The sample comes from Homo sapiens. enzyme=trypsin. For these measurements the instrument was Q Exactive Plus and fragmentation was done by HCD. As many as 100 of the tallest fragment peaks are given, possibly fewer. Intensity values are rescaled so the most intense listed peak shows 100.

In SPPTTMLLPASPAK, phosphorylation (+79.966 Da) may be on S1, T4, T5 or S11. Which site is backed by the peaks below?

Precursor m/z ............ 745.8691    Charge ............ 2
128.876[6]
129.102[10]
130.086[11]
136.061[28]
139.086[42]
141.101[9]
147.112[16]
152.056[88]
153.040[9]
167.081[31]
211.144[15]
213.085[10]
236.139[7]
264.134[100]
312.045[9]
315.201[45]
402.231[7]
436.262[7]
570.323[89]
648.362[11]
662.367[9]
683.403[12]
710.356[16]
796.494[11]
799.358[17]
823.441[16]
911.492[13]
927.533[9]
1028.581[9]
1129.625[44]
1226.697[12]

Placement on S1 fits y13++ at 662.367, y11 at 1129.625 and y12 at 1226.697; placement on T4 does not. The signal assigned to y10 at 1028.581, y11 at 1129.625 and y12 at 1226.697 is compatible with S1 and not with T5. Judged by y6 at 570.323, y11 at 1129.625 and y12 at 1226.697, the fit is to S1 and not to S11. The site is S1, and the peptide is written S[Phospho]PPTTMLLPASPAK.

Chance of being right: 99%
Interpreted peaks: y1 (147.11), y3 (315.20), y4 (402.23), y6 (570.32), y7 (683.40), y8 (796.49), y9 (927.53), y10 (1028.58), y11 (1129.63), y12 (1226.70), y13++ (662.37), y1-H2O (129.10), y1-NH3 (130.09), b2-H3PO4 (167.08), b3-H3PO4 (264.13), b7-H3PO4 (710.36), b8-H3PO4 (823.44), internal LP (211.14)